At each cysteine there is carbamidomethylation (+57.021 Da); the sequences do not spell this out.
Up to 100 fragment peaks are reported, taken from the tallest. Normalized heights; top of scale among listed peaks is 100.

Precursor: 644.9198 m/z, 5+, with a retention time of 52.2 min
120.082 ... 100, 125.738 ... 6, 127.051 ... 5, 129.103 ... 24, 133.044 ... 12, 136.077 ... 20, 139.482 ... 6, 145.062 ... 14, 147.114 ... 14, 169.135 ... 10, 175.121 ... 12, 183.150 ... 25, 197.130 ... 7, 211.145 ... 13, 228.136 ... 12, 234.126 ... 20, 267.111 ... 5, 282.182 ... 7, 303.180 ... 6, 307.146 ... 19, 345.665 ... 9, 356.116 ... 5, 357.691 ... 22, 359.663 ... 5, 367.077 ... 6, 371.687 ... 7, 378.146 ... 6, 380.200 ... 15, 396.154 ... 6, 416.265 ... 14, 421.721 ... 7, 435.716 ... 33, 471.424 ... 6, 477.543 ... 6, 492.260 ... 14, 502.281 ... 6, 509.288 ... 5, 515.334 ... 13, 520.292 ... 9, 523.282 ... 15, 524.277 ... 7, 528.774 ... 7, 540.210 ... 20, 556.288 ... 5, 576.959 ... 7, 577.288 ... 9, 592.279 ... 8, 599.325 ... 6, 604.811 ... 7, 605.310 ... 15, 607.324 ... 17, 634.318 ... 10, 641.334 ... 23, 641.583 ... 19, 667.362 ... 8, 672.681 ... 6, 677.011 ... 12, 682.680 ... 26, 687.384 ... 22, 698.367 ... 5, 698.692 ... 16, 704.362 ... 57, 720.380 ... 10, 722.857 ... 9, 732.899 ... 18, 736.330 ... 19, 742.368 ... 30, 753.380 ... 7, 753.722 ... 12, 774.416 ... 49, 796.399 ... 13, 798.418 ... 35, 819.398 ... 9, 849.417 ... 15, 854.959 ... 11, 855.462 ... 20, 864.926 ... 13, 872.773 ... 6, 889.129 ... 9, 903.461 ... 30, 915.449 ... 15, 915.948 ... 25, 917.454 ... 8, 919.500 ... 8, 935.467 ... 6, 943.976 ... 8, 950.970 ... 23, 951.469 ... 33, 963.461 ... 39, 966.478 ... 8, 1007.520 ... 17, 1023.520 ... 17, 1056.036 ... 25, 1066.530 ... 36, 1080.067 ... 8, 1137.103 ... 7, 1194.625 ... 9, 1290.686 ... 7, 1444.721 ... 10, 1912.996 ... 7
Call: GSEEHPVINFPLATHFSYKYESGDVLQR (confidence 99%)
PTMs: none; Theoretical neutral mass: 3219.5625 Da; Backbone bonds with an ion: 21 of 27; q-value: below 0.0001; Source protein: Single-stranded DNA-binding protein, mitochondrial (LOC113508427, A0A7E5X262); Protein positions: 53-80
Peaks accounted for: imm. F 120.082; y18+++ 704.362; y7 774.416; b9 963.461; y9 1066.530; y16++ 13C 951.469; y8 903.461; y18++ 1056.036; y15++ 13C 915.948; int PL-CO 183.150; y16++ 950.970; y6 687.384; imm. Y 136.077; b5 540.210; b7 736.330; y17++ 1007.520; y15++ 915.449; b8 849.417; y3 416.265; b2 145.062; y4 515.334; int PL 211.145; y13++ 796.399; y14++ 864.926; y1 175.121; int IN 228.136; y12 1444.721; y16+++ 634.318; int PV-CO 169.135; y14+++ 13C 577.288; y10 1194.625; int PLATH 520.292; y12++ 722.857; int PLATHF 667.362; int PLA 282.182; y14+++ 576.959; y19+++ 753.380; int PV 197.130; int EEH-H2O 378.146; a9 935.467; int EEH 396.154; y2 303.180; b2-H2O 127.051; b7-H2O++ 359.663; int EH 267.111

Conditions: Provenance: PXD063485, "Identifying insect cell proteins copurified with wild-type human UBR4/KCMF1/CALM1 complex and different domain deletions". Biological source: Trichoplusia ni. The enzyme used for digestion was trypsin. Precursors were fragmented using HCD; instrument: Orbitrap Exploris 480.